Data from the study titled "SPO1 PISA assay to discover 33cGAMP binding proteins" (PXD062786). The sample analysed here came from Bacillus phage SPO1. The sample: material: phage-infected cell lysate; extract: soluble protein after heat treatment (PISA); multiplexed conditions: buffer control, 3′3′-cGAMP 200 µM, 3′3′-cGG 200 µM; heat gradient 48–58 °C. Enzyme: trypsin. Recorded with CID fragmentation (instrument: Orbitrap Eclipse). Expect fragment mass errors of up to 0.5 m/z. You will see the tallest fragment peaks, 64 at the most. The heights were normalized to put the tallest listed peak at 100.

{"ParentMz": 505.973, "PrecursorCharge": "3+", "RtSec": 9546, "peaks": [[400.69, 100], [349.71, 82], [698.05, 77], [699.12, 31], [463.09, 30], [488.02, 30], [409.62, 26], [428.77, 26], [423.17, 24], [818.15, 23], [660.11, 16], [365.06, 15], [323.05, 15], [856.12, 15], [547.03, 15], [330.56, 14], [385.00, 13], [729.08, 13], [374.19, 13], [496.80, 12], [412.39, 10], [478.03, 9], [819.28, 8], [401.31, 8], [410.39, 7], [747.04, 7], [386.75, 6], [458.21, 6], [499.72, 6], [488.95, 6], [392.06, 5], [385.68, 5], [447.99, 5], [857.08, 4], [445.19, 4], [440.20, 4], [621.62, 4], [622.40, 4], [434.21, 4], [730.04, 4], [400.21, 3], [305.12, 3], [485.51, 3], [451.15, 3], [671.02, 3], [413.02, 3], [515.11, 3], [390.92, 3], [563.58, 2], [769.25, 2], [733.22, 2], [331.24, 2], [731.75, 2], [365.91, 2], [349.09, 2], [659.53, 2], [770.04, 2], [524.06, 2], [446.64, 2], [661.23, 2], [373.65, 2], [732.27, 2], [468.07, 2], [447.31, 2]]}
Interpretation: (+304.21)-ELLSAPLDVVR
ID confidence: 99%
Alternatives: none
Molecular formula: C62[13C]7H119N15[15N]2O20
Matched intensity: 67%
Cleavages seen: 6 of 10
Measured neutral mass: 1514.897 Da
Residues the ladder does not order: E1-L2, P6-L7, D8-V9, V10-R11
Fragment assignments: 330.56: b3^2; 349.71: y6^2; 385.00: y7^2; 400.69: b5-H2O^2; 409.62: b5^2; 428.77: y8^2; 488.02: y4; 488.95: y4+i; 547.03: b2; 621.62: b9^2; 660.11: b3; 661.23: b3+i; 698.05: y6; 699.12: y6+i; 729.08: b4-H2O; 730.04: b4-H2O+i; 769.25: y7; 818.15: b5; 819.28: b5+i; 856.12: y8; 857.08: y8+i